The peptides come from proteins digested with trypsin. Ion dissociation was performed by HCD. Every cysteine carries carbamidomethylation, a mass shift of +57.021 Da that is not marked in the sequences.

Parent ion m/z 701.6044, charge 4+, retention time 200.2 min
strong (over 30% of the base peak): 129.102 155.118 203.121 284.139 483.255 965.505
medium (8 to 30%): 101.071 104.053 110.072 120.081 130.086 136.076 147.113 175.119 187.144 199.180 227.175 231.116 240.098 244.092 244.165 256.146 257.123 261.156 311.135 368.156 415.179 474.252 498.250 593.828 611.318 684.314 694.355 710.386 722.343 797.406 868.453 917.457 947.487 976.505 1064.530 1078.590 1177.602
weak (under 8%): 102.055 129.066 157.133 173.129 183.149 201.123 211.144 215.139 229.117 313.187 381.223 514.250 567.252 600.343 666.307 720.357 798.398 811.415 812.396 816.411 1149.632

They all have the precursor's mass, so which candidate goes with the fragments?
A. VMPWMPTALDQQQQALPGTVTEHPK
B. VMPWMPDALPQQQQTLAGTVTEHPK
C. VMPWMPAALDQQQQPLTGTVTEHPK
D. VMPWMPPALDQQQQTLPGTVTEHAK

A, VMPWMPTALDQQQQALPGTVTEHPK.

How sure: 99%
Fragment annotation:
m/z 101.071: imm(Q)
m/z 102.055: imm(E)
m/z 104.053: imm(M)
m/z 110.072: imm(H)
m/z 129.102: y1-18
m/z 130.086: y1-17
m/z 147.113: y1
m/z 203.121: a2
m/z 231.116: b2
m/z 244.165: y2
m/z 313.187: internal QAL
m/z 368.156: internal TEH
m/z 381.223: y3
m/z 415.179: internal MPW
m/z 474.252: y9-18^2+
m/z 483.255: y9^2+
m/z 514.250: b4
m/z 611.318: y5
m/z 684.314: internal PWMPTA
m/z 710.386: y6
m/z 868.453: y8
m/z 947.487: y9-18
m/z 965.505: y9
m/z 1078.590: y10
m/z 1149.632: y11